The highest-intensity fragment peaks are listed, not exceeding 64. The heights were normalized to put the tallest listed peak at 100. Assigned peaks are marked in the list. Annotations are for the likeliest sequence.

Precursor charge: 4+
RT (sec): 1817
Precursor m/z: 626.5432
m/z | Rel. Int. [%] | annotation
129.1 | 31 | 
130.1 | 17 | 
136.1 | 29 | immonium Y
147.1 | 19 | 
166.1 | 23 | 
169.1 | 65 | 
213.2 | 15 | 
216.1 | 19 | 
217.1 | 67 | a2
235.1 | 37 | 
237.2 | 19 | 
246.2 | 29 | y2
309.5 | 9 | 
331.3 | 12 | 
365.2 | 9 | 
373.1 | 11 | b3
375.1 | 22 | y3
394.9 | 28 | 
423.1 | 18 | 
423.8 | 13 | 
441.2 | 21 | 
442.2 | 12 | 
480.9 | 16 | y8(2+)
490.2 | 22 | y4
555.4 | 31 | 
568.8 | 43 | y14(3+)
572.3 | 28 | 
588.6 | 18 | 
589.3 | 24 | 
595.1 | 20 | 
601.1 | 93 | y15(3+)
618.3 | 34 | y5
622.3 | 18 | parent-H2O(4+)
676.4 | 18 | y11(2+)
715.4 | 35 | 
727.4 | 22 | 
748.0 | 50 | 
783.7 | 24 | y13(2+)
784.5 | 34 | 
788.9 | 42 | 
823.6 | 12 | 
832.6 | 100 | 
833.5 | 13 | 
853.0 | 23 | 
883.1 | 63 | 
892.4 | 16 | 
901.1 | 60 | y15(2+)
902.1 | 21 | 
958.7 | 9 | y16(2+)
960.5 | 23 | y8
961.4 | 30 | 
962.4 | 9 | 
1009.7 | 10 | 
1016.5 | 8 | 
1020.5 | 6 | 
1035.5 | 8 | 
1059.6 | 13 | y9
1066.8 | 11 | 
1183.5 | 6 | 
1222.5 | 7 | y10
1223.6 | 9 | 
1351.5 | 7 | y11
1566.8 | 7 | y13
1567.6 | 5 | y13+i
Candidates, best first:
  IMQNTDPHSQEYVDNLKDEAR 99%
PTMs: none
Mass error: -0.3 ppm
Share of listed intensity explained: 35%
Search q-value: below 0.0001
Observed mass: 2502.144 Da

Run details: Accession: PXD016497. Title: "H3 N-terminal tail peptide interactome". This one is from Xenopus laevis. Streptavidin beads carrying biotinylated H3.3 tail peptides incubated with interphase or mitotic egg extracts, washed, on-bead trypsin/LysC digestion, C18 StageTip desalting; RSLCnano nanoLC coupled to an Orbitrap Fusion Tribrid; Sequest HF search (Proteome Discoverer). Experimental condition: material: egg extract; extract: biotinylated H3.3 N-terminal tail peptide pull-down, streptavidin beads. Peptides were produced with trypsin as the protease. Fragmentation: HCD. The fragment scans are low resolution (about ±0.5 m/z).